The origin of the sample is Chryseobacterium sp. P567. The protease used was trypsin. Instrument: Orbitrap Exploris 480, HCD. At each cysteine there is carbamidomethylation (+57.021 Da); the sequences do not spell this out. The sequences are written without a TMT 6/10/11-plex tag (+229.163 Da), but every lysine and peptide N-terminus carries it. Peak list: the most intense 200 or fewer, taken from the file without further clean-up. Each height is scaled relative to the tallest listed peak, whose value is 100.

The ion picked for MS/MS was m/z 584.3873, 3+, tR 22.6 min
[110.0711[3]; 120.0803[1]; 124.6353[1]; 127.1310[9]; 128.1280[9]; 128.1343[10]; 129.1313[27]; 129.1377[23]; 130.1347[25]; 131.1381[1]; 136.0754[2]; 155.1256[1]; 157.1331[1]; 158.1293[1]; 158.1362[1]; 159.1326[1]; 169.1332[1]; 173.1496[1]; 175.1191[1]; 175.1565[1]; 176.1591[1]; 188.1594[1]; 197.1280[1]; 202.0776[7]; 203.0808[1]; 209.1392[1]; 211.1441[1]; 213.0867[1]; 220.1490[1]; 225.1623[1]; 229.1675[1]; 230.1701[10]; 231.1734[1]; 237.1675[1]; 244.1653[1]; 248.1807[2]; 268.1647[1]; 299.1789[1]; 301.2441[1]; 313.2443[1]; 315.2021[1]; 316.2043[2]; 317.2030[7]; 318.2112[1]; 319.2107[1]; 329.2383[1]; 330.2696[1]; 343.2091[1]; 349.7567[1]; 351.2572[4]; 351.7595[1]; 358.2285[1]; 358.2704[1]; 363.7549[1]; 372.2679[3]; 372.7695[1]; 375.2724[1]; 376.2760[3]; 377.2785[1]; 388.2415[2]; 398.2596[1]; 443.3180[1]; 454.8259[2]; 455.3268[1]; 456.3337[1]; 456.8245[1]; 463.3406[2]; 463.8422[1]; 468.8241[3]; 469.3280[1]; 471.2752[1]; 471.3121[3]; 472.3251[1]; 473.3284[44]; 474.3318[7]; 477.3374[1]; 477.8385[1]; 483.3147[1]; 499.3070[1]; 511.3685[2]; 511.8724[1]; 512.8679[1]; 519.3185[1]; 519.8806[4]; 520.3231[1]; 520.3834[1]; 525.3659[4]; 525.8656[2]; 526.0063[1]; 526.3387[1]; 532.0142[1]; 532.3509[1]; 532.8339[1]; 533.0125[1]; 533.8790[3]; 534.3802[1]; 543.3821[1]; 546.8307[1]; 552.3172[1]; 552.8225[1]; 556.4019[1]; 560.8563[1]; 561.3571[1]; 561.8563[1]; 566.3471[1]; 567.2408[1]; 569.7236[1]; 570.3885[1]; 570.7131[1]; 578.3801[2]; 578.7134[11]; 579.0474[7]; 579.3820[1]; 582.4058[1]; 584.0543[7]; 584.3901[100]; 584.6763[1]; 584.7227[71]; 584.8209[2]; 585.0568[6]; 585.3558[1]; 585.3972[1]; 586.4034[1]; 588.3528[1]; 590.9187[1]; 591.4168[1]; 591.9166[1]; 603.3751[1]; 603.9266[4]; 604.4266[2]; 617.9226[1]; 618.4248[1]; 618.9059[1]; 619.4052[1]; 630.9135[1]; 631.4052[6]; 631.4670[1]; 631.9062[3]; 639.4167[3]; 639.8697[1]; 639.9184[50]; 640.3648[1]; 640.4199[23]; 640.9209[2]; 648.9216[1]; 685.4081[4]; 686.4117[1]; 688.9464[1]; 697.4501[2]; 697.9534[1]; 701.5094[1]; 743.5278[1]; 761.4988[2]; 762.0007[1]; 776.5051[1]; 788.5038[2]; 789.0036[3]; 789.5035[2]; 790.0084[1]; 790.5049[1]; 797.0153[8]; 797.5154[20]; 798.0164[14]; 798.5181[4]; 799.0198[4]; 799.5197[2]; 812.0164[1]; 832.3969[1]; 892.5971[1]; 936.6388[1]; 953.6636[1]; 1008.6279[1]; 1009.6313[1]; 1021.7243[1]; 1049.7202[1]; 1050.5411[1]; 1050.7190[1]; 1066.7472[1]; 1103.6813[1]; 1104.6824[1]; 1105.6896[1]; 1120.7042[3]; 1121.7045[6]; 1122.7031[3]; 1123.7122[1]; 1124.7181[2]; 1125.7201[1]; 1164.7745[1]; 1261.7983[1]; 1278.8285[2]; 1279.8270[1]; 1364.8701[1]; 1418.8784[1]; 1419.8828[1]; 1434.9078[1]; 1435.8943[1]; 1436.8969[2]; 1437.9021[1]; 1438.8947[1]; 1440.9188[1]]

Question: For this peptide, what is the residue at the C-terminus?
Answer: Lysine (K)

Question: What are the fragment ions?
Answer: 127.1310 = reporter; 128.1280 = reporter; 128.1343 = reporter; 129.1313 = reporter; 129.1377 = reporter; 130.1347 = reporter; 131.1381 = reporter; 211.1441 = internal-PL; 213.0867 = internal-PD; 230.1701 = intact tag; 231.1734 = intact tag iso1; 237.1675 = y2++; 343.2091 = y4++; 363.7549 = b2-NH3++; 372.2679 = b2++; 372.7695 = b2++ iso1; 376.2760 = y1; 377.2785 = y1 iso1; 468.8241 = b4-NH3++; 469.3280 = b4-NH3++ iso1; 473.3284 = y2; 474.3318 = y2 iso1; 477.3374 = b4++; 477.8385 = b4++ iso1; 525.3659 = b5-NH3++; 525.8656 = b5-NH3++ iso1; 533.8790 = b5++; 534.3802 = b5++ iso1; 578.3801 = parent-H2O+++; 578.7134 = parent-NH3+++; 579.0474 = parent-NH3+++ iso1; 579.3820 = parent-NH3+++ iso2; 582.4058 = b6++; 584.3901 = parent+++; 584.7227 = parent+++ iso1; 585.0568 = parent+++ iso2; 588.3528 = y3; 630.9135 = b7-H2O++; 631.4052 = b7-NH3++; 631.9062 = b7-NH3++ iso1; 639.9184 = b7++; 640.4199 = b7++ iso1; 640.9209 = b7++ iso2; 685.4081 = y4; 686.4117 = y4 iso1; 743.5278 = b2; 936.6388 = b4-NH3; 953.6636 = b4; 1008.6279 = y7; 1009.6313 = y7 iso1; 1049.7202 = b5-NH3; 1050.7190 = b5-NH3 iso1; 1066.7472 = b5; 1261.7983 = b7-NH3; 1278.8285 = b7; 1279.8270 = b7 iso1

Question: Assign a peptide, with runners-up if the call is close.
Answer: KRPLLPDPK
Reliability: 98%

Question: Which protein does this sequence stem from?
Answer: Small ribosomal subunit protein uS7 (rpsG, A0A1Z3W7D7, Chryseobacterium indologenes), residues 8 to 16; it is shared, with other genes numbering 1.

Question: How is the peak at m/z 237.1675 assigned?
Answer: The ion y2++ accounts for m/z 237.1675: the last 2 residues (PK), charge 2+.